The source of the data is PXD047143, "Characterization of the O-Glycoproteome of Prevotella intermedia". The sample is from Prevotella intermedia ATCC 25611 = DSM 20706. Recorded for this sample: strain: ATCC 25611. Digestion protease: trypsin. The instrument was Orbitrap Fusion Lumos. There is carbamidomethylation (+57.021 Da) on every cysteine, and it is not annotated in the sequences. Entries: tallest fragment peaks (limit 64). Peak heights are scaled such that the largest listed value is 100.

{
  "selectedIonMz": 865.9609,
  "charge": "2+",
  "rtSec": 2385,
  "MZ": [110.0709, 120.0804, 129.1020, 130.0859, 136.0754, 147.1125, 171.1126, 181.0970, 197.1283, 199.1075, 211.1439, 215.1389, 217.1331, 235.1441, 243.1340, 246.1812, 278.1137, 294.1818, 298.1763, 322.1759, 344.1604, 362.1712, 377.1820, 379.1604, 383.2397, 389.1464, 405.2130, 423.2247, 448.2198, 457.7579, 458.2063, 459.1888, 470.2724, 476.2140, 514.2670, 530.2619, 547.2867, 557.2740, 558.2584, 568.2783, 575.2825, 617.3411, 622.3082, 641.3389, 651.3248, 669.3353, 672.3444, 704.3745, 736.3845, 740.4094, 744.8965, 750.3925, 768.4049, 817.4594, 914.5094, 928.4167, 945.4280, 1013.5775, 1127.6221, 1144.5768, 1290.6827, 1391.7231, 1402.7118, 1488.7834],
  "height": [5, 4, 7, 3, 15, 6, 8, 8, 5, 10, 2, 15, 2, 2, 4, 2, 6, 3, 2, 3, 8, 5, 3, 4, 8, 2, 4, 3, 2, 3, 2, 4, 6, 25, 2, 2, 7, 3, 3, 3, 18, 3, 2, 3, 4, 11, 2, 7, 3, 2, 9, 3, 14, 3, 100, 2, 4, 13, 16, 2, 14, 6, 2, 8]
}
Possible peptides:
1. ELPTYNVPLSFSHVK, probability 99%
PTMs: none
Elemental formula: C81H123N19O23
Calculated monoisotopic mass: 1729.9039 Da
Matched intensity: 82%
Fragment assignments:
110.07: imm(H)
120.08: imm(F)
129.10: y1-H2O
130.09: y1-NH3
136.08: imm(Y)
147.11: y1
171.11: PT-CO internal
181.10: PT-H2O internal
197.13: VP internal
199.11: PT internal
211.14: LP internal
215.14: a2
243.13: b2
246.18: y2
278.11: YN internal
298.18: PLS internal
322.18: b3-H2O
344.16: PTY-H2O internal
362.17: PTY internal
377.18: YNV internal
379.16: TYN internal
383.24: y3
423.22: b4-H2O
457.76: y8++
470.27: y4
476.21: PTYN internal
575.28: PTYNV internal
617.34: y5
669.34: PLSFSH internal
704.37: y6
736.38: y13-NH3++
744.90: y13++
817.46: y7
914.51: y8
1013.58: y9
1127.62: y10
1290.68: y11
1391.72: y12
1488.78: y13